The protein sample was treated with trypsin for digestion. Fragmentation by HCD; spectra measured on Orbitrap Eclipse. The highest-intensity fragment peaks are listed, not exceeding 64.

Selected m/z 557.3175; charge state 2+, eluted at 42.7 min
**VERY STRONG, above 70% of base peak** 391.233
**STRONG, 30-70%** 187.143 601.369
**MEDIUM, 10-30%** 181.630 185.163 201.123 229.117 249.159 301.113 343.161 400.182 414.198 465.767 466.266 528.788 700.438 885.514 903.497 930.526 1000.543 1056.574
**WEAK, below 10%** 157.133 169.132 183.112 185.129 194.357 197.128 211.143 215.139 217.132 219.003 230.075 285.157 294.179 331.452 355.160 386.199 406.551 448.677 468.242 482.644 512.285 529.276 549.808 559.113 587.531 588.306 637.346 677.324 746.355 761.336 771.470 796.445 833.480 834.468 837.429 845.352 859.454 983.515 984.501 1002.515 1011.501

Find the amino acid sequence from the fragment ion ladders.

At charge 2+, a precursor m/z of 557.3175 gives a neutral mass of 1112.620 Da.

y ions, from the C-terminus, starting at water plus a proton (19.018):
y2 294.179: +275.161 = a gap consistent with F + K
y3 391.233: +97.054 = P
y5 601.369: +210.136 = a gap consistent with L/I + P
y6 700.438: +99.069 = V
y7 771.470: +71.032 = A
y8 885.514: +114.044 = N
y9 1000.543: +115.029 = D
Step from the last y ion to MH+: 113.08 = L/I

b ions, from the N-terminus, starting at a proton (1.007):
b2 229.117: +228.110 = a gap consistent with D + L/I, or E + V, or M + P
b3 343.161: +114.044 = N
b4 414.198: +71.037 = A

These singly charged ions give only part of the sequence: LDNAV<gap 210.136>P<gap 275.161>. Leu and Ile weigh the same, so both are written L.

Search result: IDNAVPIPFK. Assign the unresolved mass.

210.136: PI, 210.137 by calculation
275.161: FK, 275.163 by calculation
Calculated mass 1112.623 Da; observed 1112.620 Da.

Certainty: 0.99
Peak assignments: y2 294.179 | y3 391.233 | y5 601.369 | y6 700.438 | y7 771.470 | y8 885.514 | y9 1000.543 | b2 229.117 | b3 343.161 | b4 414.198 | y9-NH3 983.515 | a2 201.123 | VP-CO internal 169.132 | VP internal 197.128 | PI internal 211.143 | DN internal 230.075 | NAV internal 285.157 | DNA internal 301.113 | DNAV internal 400.182